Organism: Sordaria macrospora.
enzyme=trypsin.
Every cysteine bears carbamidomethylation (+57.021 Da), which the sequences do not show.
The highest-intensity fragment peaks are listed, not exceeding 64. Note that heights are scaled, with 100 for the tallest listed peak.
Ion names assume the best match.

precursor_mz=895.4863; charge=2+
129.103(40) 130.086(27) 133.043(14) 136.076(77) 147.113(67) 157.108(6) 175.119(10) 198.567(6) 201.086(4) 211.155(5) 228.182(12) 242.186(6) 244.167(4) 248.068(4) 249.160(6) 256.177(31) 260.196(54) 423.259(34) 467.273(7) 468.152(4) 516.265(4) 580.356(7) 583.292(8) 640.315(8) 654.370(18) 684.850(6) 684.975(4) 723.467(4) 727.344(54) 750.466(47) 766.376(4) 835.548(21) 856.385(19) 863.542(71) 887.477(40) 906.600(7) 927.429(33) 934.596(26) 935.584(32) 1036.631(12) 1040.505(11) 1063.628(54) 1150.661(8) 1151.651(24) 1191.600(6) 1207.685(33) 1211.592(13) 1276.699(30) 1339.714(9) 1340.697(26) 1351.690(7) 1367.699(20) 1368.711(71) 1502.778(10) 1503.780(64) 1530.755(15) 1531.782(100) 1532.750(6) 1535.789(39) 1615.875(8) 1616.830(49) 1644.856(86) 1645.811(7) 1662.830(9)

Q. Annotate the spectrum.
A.
- y1-H2O, 129.103
- y1-NH3, 130.086
- immonium C(cam), 133.043
- immonium Y, 136.076
- y1, 147.113
- int(AE), 201.086
- a2, 228.182
- y2-H2O, 242.186
- b2, 256.177
- y2, 260.196
- y3, 423.259
- b4, 467.273
- int(SGCY), 468.152
- b5, 580.356
- y4, 583.292
- y5, 640.315
- y6, 727.344
- b7, 750.466
- a8, 835.548
- y7, 856.385
- b8, 863.542
- y8, 927.429
- b9, 934.596
- y9, 1040.505
- b10, 1063.628
- b11, 1150.661
- b12, 1207.685
- a13, 1339.714
- b13, 1367.699
- a14, 1502.778
- b14, 1530.755
- y15-H2O, 1615.875
- y15-NH3, 1616.830

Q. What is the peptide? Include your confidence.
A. RVPNLGLIAESGCYLK [almost certain]

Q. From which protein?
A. Uncharacterized protein (SMACR_01474, A0A8S8ZUC3), residues 707 to 722.

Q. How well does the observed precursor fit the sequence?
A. Theoretical m/z 895.4851; mass error +1.3 ppm.

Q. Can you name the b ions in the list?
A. b2, b4, b5, b7, b8, b9, b10, b11, b12, b13 and b14.